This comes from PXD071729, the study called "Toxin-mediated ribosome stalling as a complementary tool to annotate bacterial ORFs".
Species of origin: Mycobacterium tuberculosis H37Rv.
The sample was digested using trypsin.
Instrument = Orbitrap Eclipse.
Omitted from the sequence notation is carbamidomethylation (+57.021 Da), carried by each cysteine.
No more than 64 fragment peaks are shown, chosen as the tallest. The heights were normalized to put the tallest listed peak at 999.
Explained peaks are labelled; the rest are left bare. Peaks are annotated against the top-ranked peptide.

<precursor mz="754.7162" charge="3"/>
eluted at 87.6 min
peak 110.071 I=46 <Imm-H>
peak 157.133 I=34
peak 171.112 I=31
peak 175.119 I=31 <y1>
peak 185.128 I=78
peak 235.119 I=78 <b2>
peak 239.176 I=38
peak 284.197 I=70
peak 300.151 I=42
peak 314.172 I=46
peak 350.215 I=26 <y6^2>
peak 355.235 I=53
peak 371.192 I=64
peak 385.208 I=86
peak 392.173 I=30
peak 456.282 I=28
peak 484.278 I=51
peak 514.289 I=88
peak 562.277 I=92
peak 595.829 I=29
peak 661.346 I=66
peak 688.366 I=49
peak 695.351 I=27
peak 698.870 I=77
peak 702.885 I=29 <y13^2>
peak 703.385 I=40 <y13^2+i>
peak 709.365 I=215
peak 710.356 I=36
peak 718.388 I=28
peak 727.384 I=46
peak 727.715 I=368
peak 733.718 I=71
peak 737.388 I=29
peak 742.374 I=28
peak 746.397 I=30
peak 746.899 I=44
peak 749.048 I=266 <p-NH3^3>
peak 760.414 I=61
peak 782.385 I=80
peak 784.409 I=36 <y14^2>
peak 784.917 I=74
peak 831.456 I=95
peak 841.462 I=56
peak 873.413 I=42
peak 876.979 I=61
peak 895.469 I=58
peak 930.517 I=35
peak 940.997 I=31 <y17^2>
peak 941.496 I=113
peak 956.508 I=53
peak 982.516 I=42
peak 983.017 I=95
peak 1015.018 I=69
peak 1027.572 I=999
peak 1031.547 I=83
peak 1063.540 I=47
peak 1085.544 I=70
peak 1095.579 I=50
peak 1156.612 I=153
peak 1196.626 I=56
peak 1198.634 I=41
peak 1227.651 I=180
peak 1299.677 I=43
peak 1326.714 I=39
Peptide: HPM(ox)EALYGYSVVAELRPGTR (probable, 90%)
PTMs: oxidation on M3 | Species: Mycobacterium tuberculosis | Measured neutral mass: 2261.127 Da | Residues the ladder does not order: H1-P2, E4-L6, G8-E14, L15-T19